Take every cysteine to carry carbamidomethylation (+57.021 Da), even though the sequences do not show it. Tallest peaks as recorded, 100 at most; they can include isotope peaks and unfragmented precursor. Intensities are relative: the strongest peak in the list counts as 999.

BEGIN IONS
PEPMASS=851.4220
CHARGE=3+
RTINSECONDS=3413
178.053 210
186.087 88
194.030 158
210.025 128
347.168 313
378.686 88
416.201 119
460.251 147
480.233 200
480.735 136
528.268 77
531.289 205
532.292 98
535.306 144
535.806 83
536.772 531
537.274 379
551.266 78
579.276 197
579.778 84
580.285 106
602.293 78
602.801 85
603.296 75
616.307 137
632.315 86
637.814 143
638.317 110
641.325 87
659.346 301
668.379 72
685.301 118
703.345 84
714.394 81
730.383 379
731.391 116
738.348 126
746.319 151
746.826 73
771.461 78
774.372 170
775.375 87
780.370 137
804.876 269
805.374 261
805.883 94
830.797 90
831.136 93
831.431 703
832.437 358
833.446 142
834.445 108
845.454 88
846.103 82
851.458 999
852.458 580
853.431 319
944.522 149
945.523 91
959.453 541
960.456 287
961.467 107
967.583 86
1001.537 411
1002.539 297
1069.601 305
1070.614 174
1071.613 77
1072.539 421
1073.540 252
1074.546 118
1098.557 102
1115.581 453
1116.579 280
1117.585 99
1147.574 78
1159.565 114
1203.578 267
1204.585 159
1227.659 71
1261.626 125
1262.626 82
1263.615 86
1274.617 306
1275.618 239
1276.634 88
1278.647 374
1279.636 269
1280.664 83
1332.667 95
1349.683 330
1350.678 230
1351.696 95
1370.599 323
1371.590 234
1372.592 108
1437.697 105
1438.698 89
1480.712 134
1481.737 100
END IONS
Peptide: RGETTASAGQLMAYNGLTAQALGDR
Match confidence: 99%
Alternatives: none
Molecular formula: C105H174N34O38S; Precursor error: -0.3 ppm; Share of listed intensity explained: 63%; Backbone bonds with an ion: 17 of 24; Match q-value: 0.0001; Protein match: Sll0529 protein (sll0529, Q55517); Organism: Synechocystis sp.; Neutral mass: 2551.244 Da
Annotation: y8 = 831.431, b10 = 959.453, b11++ = 536.772, y11 = 1115.581, b11 = 1072.539, y10 = 1001.537, b11++ isotope = 537.274, y7 = 730.383, y12 = 1278.647, y8 isotope = 832.437, y13 = 1349.683, y3 = 347.168, b13 = 1274.617, y6 = 659.346, y10 isotope = 1002.539, b10 isotope = 960.456, y11 isotope = 1116.579, b16++ = 804.876, b12 = 1203.578, b16++ isotope = 805.374, b11 isotope = 1073.540, b13 isotope = 1275.618, y13 isotope = 1350.678, y5 = 531.289, b10++ = 480.233, b8 = 774.372, b12 isotope = 1204.585, y9 = 944.522, y4 = 460.251, b13++ = 637.814, y8 2nd isotope = 833.446, b6 = 616.307, b10++ isotope = 480.735, y14 = 1480.712, y12-NH3 = 1261.626, b9++ = 416.201, b11 2nd isotope = 1074.546, y7 isotope = 731.391, b13++ isotope = 638.317, y8 3rd isotope = 834.445, b10 2nd isotope = 961.467, y11-NH3 = 1098.557, y11 2nd isotope = 1117.585, y5 isotope = 532.292, y13-NH3 = 1332.667, b16++ 2nd isotope = 805.883, y9 isotope = 945.523, precursor++ = 1276.634, b8-H2O++ = 378.686, int. GQ = 186.087, b8 isotope = 775.375, b7 = 703.345, y12-NH3 isotope = 1262.626, b12++ = 602.293

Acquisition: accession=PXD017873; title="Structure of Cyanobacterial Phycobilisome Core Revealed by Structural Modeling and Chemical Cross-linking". The sample material stems from Synechocystis sp. PCC 6803 substr. GT-S. Sample details: treatment: BS3 chemical cross-linking. Digestion protease: trypsin. Data were collected on Q Exactive HF.